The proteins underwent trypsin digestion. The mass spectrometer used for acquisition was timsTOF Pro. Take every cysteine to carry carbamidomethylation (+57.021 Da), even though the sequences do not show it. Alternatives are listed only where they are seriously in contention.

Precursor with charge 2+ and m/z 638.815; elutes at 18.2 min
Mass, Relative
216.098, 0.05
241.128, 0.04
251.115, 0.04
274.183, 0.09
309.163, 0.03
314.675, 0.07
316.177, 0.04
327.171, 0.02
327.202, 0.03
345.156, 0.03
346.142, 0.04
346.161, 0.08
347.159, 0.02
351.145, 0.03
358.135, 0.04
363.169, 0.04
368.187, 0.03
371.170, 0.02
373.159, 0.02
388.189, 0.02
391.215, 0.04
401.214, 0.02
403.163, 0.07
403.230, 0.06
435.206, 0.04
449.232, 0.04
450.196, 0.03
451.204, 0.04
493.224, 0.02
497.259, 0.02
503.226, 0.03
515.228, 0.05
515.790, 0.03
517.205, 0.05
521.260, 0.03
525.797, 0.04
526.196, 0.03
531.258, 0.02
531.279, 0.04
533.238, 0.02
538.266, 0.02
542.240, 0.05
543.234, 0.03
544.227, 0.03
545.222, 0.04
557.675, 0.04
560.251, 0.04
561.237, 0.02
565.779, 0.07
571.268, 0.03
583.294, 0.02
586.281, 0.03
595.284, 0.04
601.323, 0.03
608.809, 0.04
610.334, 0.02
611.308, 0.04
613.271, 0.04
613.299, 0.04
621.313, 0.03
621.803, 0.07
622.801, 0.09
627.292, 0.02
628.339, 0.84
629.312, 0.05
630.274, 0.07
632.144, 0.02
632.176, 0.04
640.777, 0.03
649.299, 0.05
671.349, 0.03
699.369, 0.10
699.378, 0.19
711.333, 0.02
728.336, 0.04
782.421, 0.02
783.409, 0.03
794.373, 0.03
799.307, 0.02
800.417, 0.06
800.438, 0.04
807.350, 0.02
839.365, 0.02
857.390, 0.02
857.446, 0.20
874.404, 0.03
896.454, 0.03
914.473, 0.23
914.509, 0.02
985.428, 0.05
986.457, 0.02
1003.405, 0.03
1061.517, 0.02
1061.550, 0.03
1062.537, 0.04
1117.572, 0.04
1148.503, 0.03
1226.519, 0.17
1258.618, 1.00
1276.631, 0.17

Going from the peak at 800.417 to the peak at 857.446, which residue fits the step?
The spacing of 57.029 matches glycine (G), whose residue mass is 57.021.

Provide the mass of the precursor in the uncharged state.
From (m/z − 1.00728) × 2 we get 1275.615 Da.

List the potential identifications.
QSFGGTAPQEVR (99%)

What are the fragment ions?
628.34: y5; 914.47: y9; 857.45: y8; 699.38: y6; 1276.63: p; 274.18: y2; 565.78: y11-H2O++; 403.16: b4-NH3; 403.23: y3; 800.42: y7; 985.43: b10-H2O; 649.30: b7; 216.10: b2; 363.17: b3; 449.23: y9-NH3++; 531.28: y4; 560.25: b6-H2O; 728.34: b8-H2O; 346.14: b3-NH3; 611.31: y5-NH3; 1061.55: y10; 783.41: y7-NH3; 874.40: b9; 896.45: y9-H2O; 345.16: b3-H2O; 561.24: b6-NH3; 610.33: y5-H2O; 857.39: b9-NH3; 782.42: y7-H2O